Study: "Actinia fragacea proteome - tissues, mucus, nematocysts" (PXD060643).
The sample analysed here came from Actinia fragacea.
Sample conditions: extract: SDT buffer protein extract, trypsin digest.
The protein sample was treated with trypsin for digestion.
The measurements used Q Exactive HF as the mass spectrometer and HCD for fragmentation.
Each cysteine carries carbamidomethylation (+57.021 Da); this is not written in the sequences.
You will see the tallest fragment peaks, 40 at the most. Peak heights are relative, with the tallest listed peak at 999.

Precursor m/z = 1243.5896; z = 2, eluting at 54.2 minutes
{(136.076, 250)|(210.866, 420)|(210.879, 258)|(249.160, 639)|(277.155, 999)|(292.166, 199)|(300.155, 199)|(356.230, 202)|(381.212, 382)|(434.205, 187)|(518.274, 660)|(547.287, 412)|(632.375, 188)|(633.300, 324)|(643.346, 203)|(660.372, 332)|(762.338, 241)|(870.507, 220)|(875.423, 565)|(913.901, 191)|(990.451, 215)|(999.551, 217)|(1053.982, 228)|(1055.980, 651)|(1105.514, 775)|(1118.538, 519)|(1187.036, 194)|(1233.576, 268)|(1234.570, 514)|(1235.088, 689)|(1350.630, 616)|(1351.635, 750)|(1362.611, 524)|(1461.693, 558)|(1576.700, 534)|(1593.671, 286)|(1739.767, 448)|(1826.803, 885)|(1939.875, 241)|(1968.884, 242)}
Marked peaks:
m/z 381.212: y3
m/z 518.274: y4
m/z 633.300: y5
m/z 762.338: y6
m/z 875.423: y7
m/z 990.451: y8
m/z 1118.538: y9
m/z 1233.576: y10
m/z 1362.611: y11
m/z 1461.693: y12
m/z 1576.700: y13
m/z 1739.767: y14
m/z 1826.803: y15
m/z 913.901: y15^2
m/z 1939.875: y16
m/z 1055.980: y18^2
m/z 1105.514: y19^2
m/z 1187.036: y20^2
m/z 277.155: b2
m/z 547.287: b5
m/z 660.372: b6
m/z 1968.884: b17
m/z 643.346: b6-17
m/z 1350.630: b12-18
m/z 249.160: a2
m/z 632.375: a6
m/z 1234.570: prec-18^2
m/z 1235.088: prec-17^2
m/z 434.205: internal YVGN
m/z 136.076: imm(Y)
m/z 1351.635: b12-18 iso1
Peptide call: IYVGNLSYDVEDKDLEDHFSK, 0.99
Modifications: none | Calculated monoisotopic mass: 2485.1649 Da | Error: -0.1 ppm | Intensity explained: 86% | Backbone bonds with an ion: 17 of 20 | Observed mass: 2485.165 Da